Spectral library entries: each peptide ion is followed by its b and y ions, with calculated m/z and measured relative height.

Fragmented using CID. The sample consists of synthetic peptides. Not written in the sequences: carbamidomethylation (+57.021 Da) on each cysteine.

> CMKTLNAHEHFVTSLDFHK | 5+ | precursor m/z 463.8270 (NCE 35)
<pre>
mz:142.589 ab:159 [y2++]
mz:147.113 ab:620 [y1+]
mz:216.124 ab:8784 [y3++]
mz:220.455 ab:177 [y5+++]
mz:249.466 ab:485 [y6+++]
mz:261.114 ab:304 [b4++]
mz:273.637 ab:913 [y4++]
mz:283.148 ab:322 [y7+++]
mz:284.172 ab:1178 [y2+]
mz:292.078 ab:371 [b2+]
mz:316.171 ab:663 [y8+++]
mz:319.486 ab:80 [b8+++]
mz:330.179 ab:609 [y5++]
mz:365.194 ab:1886 [y9+++]
mz:373.695 ab:667 [y6++]
mz:374.678 ab:582 [b6++]
mz:408.187 ab:3457 [b10+++]
mz:410.880 ab:1956 [y10+++]
mz:420.173 ab:770 [b3+]
mz:424.219 ab:3975 [y7++]
mz:431.240 ab:2791 [y3+]
mz:473.753 ab:481 [y8++]
mz:478.726 ab:365 [b8++]
mz:490.232 ab:2048 [b12+++]
mz:499.581 ab:1494 [y12+++]
mz:521.221 ab:479 [b4+]
mz:523.260 ab:2167 [y13+++]
mz:523.915 ab:1576 [b13+++]
mz:543.247 ab:2267 [b9++]
mz:546.267 ab:4890 [y4+]
mz:547.287 ab:7920 [y9++]
mz:552.926 ab:3101 [b14+++]
mz:561.274 ab:4026 [y14+++]
mz:590.620 ab:1177 [b15+++]
mz:598.969 ab:699 [y15+++]
mz:611.776 ab:5488 [b10++]
mz:615.817 ab:373 [y10++]
mz:628.963 ab:10000 [b16+++]
mz:632.651 ab:2998 [y16+++]
mz:634.305 ab:461 [b5+]
mz:659.351 ab:799 [y5+]
mz:675.350 ab:123 [y17+++]
mz:677.985 ab:323 [b17+++]
mz:680.338 ab:297 [y11++]
mz:685.311 ab:2104 [b11++]
mz:719.030 ab:251 [y18+++]
mz:734.845 ab:1992 [b12++]
mz:746.383 ab:743 [y6+]
mz:748.348 ab:275 [b6+]
mz:784.386 ab:141 [y13++]
mz:785.369 ab:868 [b13++]
mz:828.885 ab:1158 [b14++]
mz:841.408 ab:190 [y14++]
mz:847.431 ab:1098 [y7+]
mz:885.427 ab:95 [b15++]
mz:948.474 ab:23 [y16++]
mz:956.444 ab:12 [b8+]
mz:1016.474 ab:11 [b17++]
mz:1085.487 ab:74 [b9+]
mz:1093.568 ab:15 [y9+]
</pre>

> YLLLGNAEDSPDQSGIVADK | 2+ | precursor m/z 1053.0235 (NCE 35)
<pre>
mz:333.177 ab:1243 [y3+]
mz:390.239 ab:1097 [b3+]
mz:432.245 ab:3042 [y4+]
mz:503.323 ab:657 [b4+]
mz:515.264 ab:263 [y10++]
mz:545.329 ab:544 [y5+]
mz:560.344 ab:368 [b5+]
mz:602.351 ab:1525 [y6+]
mz:616.294 ab:123 [y12++]
mz:674.387 ab:422 [b6+]
mz:689.383 ab:2327 [y7+]
mz:745.424 ab:1418 [b7+]
mz:773.355 ab:106 [y15++]
mz:801.866 ab:553 [y16++]
mz:817.441 ab:1437 [y8+]
mz:858.408 ab:5044 [y17++]
mz:874.467 ab:1086 [b8+]
mz:932.468 ab:842 [y9+]
mz:971.492 ab:779 [y19++]
mz:989.494 ab:4751 [b9+]
mz:1029.521 ab:10000 [y10+]
mz:1076.526 ab:1870 [b10+]
mz:1116.553 ab:7715 [y11+]
mz:1173.579 ab:190 [b11+]
mz:1231.580 ab:5747 [y12+]
mz:1288.606 ab:1335 [b12+]
mz:1360.623 ab:6030 [y13+]
mz:1416.664 ab:1309 [b13+]
mz:1431.660 ab:2664 [y14+]
mz:1503.696 ab:793 [b14+]
mz:1545.703 ab:1844 [y15+]
mz:1560.718 ab:445 [b15+]
mz:1602.724 ab:5439 [y16+]
mz:1673.802 ab:2396 [b16+]
mz:1715.808 ab:759 [y17+]
mz:1772.870 ab:2086 [b17+]
mz:1828.892 ab:33 [y18+]
mz:1843.907 ab:823 [b18+]
mz:1958.934 ab:722 [b19+]
</pre>

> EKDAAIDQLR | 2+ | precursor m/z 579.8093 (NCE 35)
<pre>
mz:175.119 ab:318 [y1+]
mz:258.127 ab:1628 [b5++]
mz:258.145 ab:1628 [b2+]
mz:288.203 ab:706 [y2+]
mz:314.669 ab:90 [b6++]
mz:372.182 ab:108 [b7++]
mz:373.172 ab:1411 [b3+]
mz:393.727 ab:284 [y7++]
mz:416.262 ab:5352 [y3+]
mz:444.209 ab:634 [b4+]
mz:451.241 ab:151 [y8++]
mz:492.753 ab:99 [b9++]
mz:515.246 ab:3828 [b5+]
mz:515.288 ab:3828 [y9++]
mz:531.289 ab:8052 [y4+]
mz:628.330 ab:1152 [b6+]
mz:644.373 ab:7090 [y5+]
mz:715.410 ab:5938 [y6+]
mz:743.357 ab:2415 [b7+]
mz:786.447 ab:4910 [y7+]
mz:871.416 ab:269 [b8+]
mz:901.474 ab:10000 [y8+]
mz:984.500 ab:671 [b9+]
mz:1029.569 ab:67 [y9+]
</pre>

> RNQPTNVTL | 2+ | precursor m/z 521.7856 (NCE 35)
<pre>
mz:233.150 ab:3101 [y2+]
mz:271.151 ab:122 [b2+]
mz:299.159 ab:11 [b5++]
mz:332.218 ab:321 [y3+]
mz:356.180 ab:53 [b6++]
mz:399.210 ab:1466 [b3+]
mz:405.714 ab:1155 [b7++]
mz:446.261 ab:274 [y4+]
mz:456.238 ab:10000 [b8++]
mz:496.263 ab:98 [b4+]
mz:547.309 ab:52 [y5+]
mz:597.310 ab:341 [b5+]
mz:644.361 ab:1207 [y6+]
mz:711.353 ab:743 [b6+]
mz:772.420 ab:113 [y7+]
mz:810.422 ab:5698 [b7+]
mz:911.469 ab:654 [b8+]
</pre>

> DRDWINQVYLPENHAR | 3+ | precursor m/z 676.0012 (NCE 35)
<pre>
mz:194.085 ab:5 [b3++]
mz:246.156 ab:86 [y2+]
mz:249.133 ab:150 [y4++]
mz:272.135 ab:91 [b2+]
mz:287.124 ab:3 [b4++]
mz:313.654 ab:57 [y5++]
mz:343.666 ab:86 [b5++]
mz:362.180 ab:3096 [y6++]
mz:383.215 ab:129 [y3+]
mz:387.162 ab:212 [b3+]
mz:400.688 ab:235 [b6++]
mz:418.722 ab:853 [y7++]
mz:464.717 ab:1274 [b7++]
mz:497.258 ab:662 [y4+]
mz:500.254 ab:1470 [y8++]
mz:514.251 ab:1948 [b8++]
mz:549.788 ab:294 [y9++]
mz:573.242 ab:782 [b4+]
mz:595.783 ab:2318 [b9++]
mz:613.817 ab:179 [y10++]
mz:626.300 ab:450 [y5+]
mz:652.325 ab:1406 [b10++]
mz:686.326 ab:724 [b5+]
mz:700.852 ab:31 [b11++]
mz:723.353 ab:10000 [y6+]
mz:727.381 ab:44 [y12++]
mz:765.373 ab:52 [b12++]
mz:800.369 ab:358 [b6+]
mz:820.421 ab:260 [y13++]
mz:822.394 ab:20 [b13++]
mz:836.437 ab:2050 [y7+]
mz:877.934 ab:144 [y14++]
mz:890.924 ab:323 [b14++]
mz:926.442 ab:357 [b15++]
mz:928.427 ab:1300 [b7+]
mz:999.501 ab:3613 [y8+]
mz:1027.496 ab:1810 [b8+]
mz:1098.569 ab:285 [y9+]
mz:1190.559 ab:1122 [b9+]
mz:1226.628 ab:34 [y10+]
mz:1303.643 ab:720 [b10+]
mz:1340.671 ab:3 [y11+]
mz:1529.738 ab:14 [b12+]
</pre>

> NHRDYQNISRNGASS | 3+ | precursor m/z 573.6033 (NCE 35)
<pre>
mz:193.082 ab:268 [y2+]
mz:252.109 ab:199 [b2+]
mz:262.122 ab:98 [b4++]
mz:264.119 ab:38 [y3+]
mz:296.146 ab:27 [y6++]
mz:321.140 ab:46 [y4+]
mz:343.654 ab:207 [b5++]
mz:396.204 ab:106 [y8++]
mz:407.683 ab:1558 [b6++]
mz:453.225 ab:179 [y9++]
mz:464.705 ab:2620 [b7++]
mz:517.255 ab:372 [y10++]
mz:521.247 ab:7524 [b8++]
mz:523.237 ab:825 [b4+]
mz:564.763 ab:10000 [b9++]
mz:591.284 ab:382 [y6+]
mz:598.786 ab:205 [y11++]
mz:642.813 ab:889 [b10++]
mz:656.300 ab:129 [y12++]
mz:678.317 ab:3689 [y7+]
mz:686.300 ab:428 [b5+]
mz:699.835 ab:270 [b11++]
mz:728.345 ab:589 [b12++]
mz:734.350 ab:1436 [y13++]
mz:763.864 ab:3394 [b13++]
mz:791.401 ab:927 [y8+]
mz:802.880 ab:139 [y14++]
mz:807.380 ab:2610 [b14++]
mz:814.359 ab:696 [b6+]
mz:905.444 ab:827 [y9+]
mz:928.402 ab:339 [b7+]
mz:1033.502 ab:42 [y10+]
mz:1041.486 ab:29 [b8+]
mz:1196.565 ab:19 [y11+]
</pre>

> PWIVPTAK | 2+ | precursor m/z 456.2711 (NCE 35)
<pre>
mz:147.113 ab:80 [y1+]
mz:218.150 ab:88 [y2+]
mz:284.139 ab:5400 [b2+]
mz:314.705 ab:10 [y6++]
mz:319.198 ab:39 [y3+]
mz:397.223 ab:1199 [b3+]
mz:407.745 ab:342 [y7++]
mz:416.250 ab:1511 [y4+]
mz:496.292 ab:469 [b4+]
mz:515.319 ab:2146 [y5+]
mz:593.345 ab:41 [b5+]
mz:628.403 ab:10000 [y6+]
mz:694.392 ab:61 [b6+]
mz:765.429 ab:256 [b7+]
mz:814.482 ab:1589 [y7+]
</pre>

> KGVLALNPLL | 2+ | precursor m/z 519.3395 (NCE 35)
<pre>
mz:186.124 ab:2 [b2+]
mz:245.186 ab:47 [y2+]
mz:285.192 ab:62 [b3+]
mz:342.239 ab:1571 [y3+]
mz:348.724 ab:72 [b7++]
mz:397.250 ab:3074 [b8++]
mz:398.276 ab:1404 [b4+]
mz:453.792 ab:10000 [b9++]
mz:456.282 ab:1451 [y4+]
mz:469.313 ab:342 [b5+]
mz:569.366 ab:247 [y5+]
mz:582.397 ab:1696 [b6+]
mz:640.403 ab:269 [y6+]
mz:696.440 ab:3423 [b7+]
mz:753.487 ab:106 [y7+]
mz:793.493 ab:183 [b8+]
mz:906.577 ab:1572 [b9+]
mz:909.577 ab:9 [y9+]
</pre>

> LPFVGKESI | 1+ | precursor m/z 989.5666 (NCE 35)
<pre>
mz:348.177 ab:62 [y3+]
mz:358.213 ab:1171 [b3+]
mz:457.281 ab:2284 [b4+]
mz:476.271 ab:1674 [y4+]
mz:514.302 ab:1678 [b5+]
mz:533.293 ab:4526 [y5+]
mz:632.361 ab:5488 [y6+]
mz:642.397 ab:9473 [b6+]
mz:771.440 ab:8247 [b7+]
mz:779.430 ab:4221 [y7+]
mz:858.472 ab:10000 [b8+]
mz:876.483 ab:4548 [y8+]
</pre>

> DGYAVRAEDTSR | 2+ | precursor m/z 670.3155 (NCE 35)
<pre>
mz:262.151 ab:54 [y2+]
mz:336.119 ab:29 [b3+]
mz:363.199 ab:2864 [y3+]
mz:367.185 ab:3 [b7++]
mz:407.156 ab:100 [b4+]
mz:417.707 ab:42 [y7++]
mz:467.241 ab:37 [y8++]
mz:478.226 ab:373 [y4+]
mz:489.220 ab:22 [b9++]
mz:502.760 ab:48 [y9++]
mz:506.225 ab:49 [b5+]
mz:583.260 ab:87 [b11++]
mz:584.291 ab:130 [y10++]
mz:607.268 ab:102 [y5+]
mz:612.802 ab:10000 [y11++]
mz:662.326 ab:592 [b6+]
mz:678.305 ab:359 [y6+]
mz:733.363 ab:48 [b7+]
mz:834.406 ab:64 [y7+]
mz:862.405 ab:1395 [b8+]
mz:933.475 ab:48 [y8+]
mz:977.432 ab:3672 [b9+]
mz:1078.480 ab:64 [b10+]
mz:1165.512 ab:195 [b11+]
mz:1167.575 ab:11 [y10+]
</pre>

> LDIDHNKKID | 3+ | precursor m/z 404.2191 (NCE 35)
<pre>
mz:134.045 ab:47 [y1+]
mz:229.118 ab:1743 [b2+]
mz:247.129 ab:105 [y2+]
mz:252.163 ab:9 [y4++]
mz:297.648 ab:47 [b5++]
mz:309.184 ab:171 [y5++]
mz:342.202 ab:71 [b3+]
mz:354.669 ab:72 [b6++]
mz:375.224 ab:85 [y3+]
mz:377.714 ab:1538 [y6++]
mz:418.717 ab:16 [b7++]
mz:435.227 ab:975 [y7++]
mz:457.229 ab:181 [b4+]
mz:482.764 ab:1613 [b8++]
mz:491.769 ab:7964 [y8++]
mz:503.319 ab:51 [y4+]
mz:539.306 ab:234 [b9++]
mz:549.283 ab:10000 [y9++]
mz:594.288 ab:33 [b5+]
mz:617.362 ab:30 [y5+]
mz:754.421 ab:31 [y6+]
mz:836.426 ab:2 [b7+]
mz:869.448 ab:4 [y7+]
</pre>

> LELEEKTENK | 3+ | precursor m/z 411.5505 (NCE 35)
<pre>
mz:131.081 ab:4 [y2++]
mz:147.113 ab:32 [y1+]
mz:243.134 ab:1582 [b2+]
mz:246.127 ab:47 [y4++]
mz:261.156 ab:415 [y2+]
mz:310.174 ab:80 [y5++]
mz:356.218 ab:141 [b3+]
mz:374.695 ab:981 [y6++]
mz:390.198 ab:102 [y3+]
mz:422.227 ab:25 [b7++]
mz:439.217 ab:305 [y7++]
mz:485.261 ab:243 [b4+]
mz:486.748 ab:333 [b8++]
mz:491.246 ab:217 [y4+]
mz:495.759 ab:10000 [y8++]
mz:543.769 ab:51 [b9++]
mz:560.280 ab:3386 [y9++]
mz:614.303 ab:45 [b5+]
mz:619.341 ab:56 [y5+]
mz:742.398 ab:30 [b6+]
mz:748.384 ab:145 [y6+]
mz:843.446 ab:10 [b7+]
mz:877.426 ab:18 [y7+]
mz:972.488 ab:7 [b8+]
</pre>

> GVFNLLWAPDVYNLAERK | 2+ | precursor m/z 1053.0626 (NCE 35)
<pre>
mz:303.214 ab:54 [y2+]
mz:304.166 ab:7 [b3+]
mz:418.208 ab:46 [b4+]
mz:432.257 ab:77 [y3+]
mz:503.294 ab:314 [y4+]
mz:531.293 ab:361 [b5+]
mz:554.293 ab:43 [y9++]
mz:602.820 ab:197 [y10++]
mz:616.378 ab:233 [y5+]
mz:638.338 ab:144 [y11++]
mz:644.377 ab:453 [b6+]
mz:730.421 ab:363 [y6+]
mz:731.378 ab:240 [y12++]
mz:787.920 ab:423 [y13++]
mz:830.456 ab:919 [b7+]
mz:844.462 ab:222 [y14++]
mz:893.484 ab:712 [y7+]
mz:901.483 ab:2319 [y15++]
mz:901.493 ab:2319 [b8+]
mz:975.018 ab:755 [y16++]
mz:980.010 ab:45 [b17++]
mz:992.552 ab:1903 [y8+]
mz:998.546 ab:87 [b9+]
mz:1024.552 ab:203 [y17++]
mz:1107.579 ab:202 [y9+]
mz:1113.573 ab:140 [b10+]
mz:1204.632 ab:10000 [y10+]
mz:1212.641 ab:125 [b11+]
mz:1275.669 ab:7422 [y11+]
mz:1375.704 ab:117 [b12+]
mz:1461.749 ab:6299 [y12+]
mz:1489.747 ab:84 [b13+]
mz:1574.833 ab:1948 [y13+]
mz:1602.832 ab:165 [b14+]
mz:1673.869 ab:94 [b15+]
mz:1687.917 ab:110 [y14+]
mz:1801.960 ab:22 [y15+]
mz:1802.911 ab:189 [b16+]
mz:1949.028 ab:15 [y16+]
mz:1959.012 ab:28 [b17+]
</pre>

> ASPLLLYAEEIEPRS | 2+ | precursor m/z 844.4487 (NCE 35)
<pre>
mz:256.129 ab:11 [b3+]
mz:262.151 ab:70 [y2+]
mz:359.204 ab:9297 [y3+]
mz:369.213 ab:134 [b4+]
mz:430.211 ab:8 [y7++]
mz:482.297 ab:638 [b5+]
mz:488.246 ab:6519 [y4+]
mz:547.262 ab:9 [y9++]
mz:595.381 ab:1445 [b6+]
mz:601.330 ab:1692 [y5+]
mz:603.804 ab:14 [y10++]
mz:660.346 ab:35 [y11++]
mz:716.888 ab:1487 [y12++]
mz:730.373 ab:2030 [y6+]
mz:758.445 ab:1519 [b7+]
mz:765.414 ab:2925 [y13++]
mz:791.927 ab:415 [b14++]
mz:808.930 ab:41 [y14++]
mz:829.482 ab:872 [b8+]
mz:859.416 ab:2375 [y7+]
mz:930.453 ab:2771 [y8+]
mz:958.524 ab:1460 [b9+]
mz:1087.567 ab:2461 [b10+]
mz:1093.516 ab:3730 [y9+]
mz:1200.651 ab:8223 [b11+]
mz:1206.600 ab:1592 [y10+]
mz:1319.684 ab:387 [y11+]
mz:1329.694 ab:10000 [b12+]
mz:1426.746 ab:118 [b13+]
mz:1432.768 ab:30 [y12+]
mz:1529.821 ab:26 [y13+]
</pre>